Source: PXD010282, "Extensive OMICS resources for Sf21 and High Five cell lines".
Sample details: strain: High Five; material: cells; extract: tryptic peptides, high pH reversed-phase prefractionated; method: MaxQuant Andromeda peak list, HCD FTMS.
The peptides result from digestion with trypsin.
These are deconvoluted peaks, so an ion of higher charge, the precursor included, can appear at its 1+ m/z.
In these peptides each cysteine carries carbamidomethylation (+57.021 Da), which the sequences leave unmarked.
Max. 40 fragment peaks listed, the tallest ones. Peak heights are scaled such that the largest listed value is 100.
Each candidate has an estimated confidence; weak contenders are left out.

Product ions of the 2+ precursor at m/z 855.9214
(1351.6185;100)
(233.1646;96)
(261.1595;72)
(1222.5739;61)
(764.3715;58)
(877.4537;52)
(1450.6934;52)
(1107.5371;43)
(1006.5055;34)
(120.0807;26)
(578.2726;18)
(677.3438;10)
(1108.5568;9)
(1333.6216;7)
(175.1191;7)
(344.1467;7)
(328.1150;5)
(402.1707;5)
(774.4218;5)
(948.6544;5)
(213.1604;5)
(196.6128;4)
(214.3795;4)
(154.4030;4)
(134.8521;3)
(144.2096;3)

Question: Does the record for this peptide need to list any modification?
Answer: Nope.

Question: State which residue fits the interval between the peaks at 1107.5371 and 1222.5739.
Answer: The residue mass of aspartate (D) is 115.0269, which matches the gap of 115.0368.

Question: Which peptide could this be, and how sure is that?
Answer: FIVEDTELSVANSMR - 99%

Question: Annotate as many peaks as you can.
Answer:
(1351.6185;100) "y12+"
(233.1646;96) "a2+"
(261.1595;72) "b2+"
(1222.5739;61) "y11+"
(764.3715;58) "y7+"
(877.4537;52) "y8+"
(1450.6934;52) "y13+"
(1107.5371;43) "y10+"
(1006.5055;34) "y9+"
(120.0807;26) "imm. F"
(578.2726;18) "y5+"
(677.3438;10) "y6+"
(1108.5568;9) "?"
(1333.6216;7) "y12-H2O+"
(175.1191;7) "y1+"
(344.1467;7) "internal VED"
(328.1150;5) "?"
(402.1707;5) "?"
(774.4218;5) "?"
(948.6544;5) "?"
(213.1604;5) "internal IV"
(196.6128;4) "?"
(214.3795;4) "?"
(154.4030;4) "?"
(134.8521;3) "?"
(144.2096;3) "?"

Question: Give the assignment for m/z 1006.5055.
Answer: m/z: 1006.5055 | Ion: y9+ | Description: the last 9 residues (ELSVANSMR), charge 1+

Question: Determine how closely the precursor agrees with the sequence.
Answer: Calculation gives m/z 855.9220, hence an error of -0.7 ppm.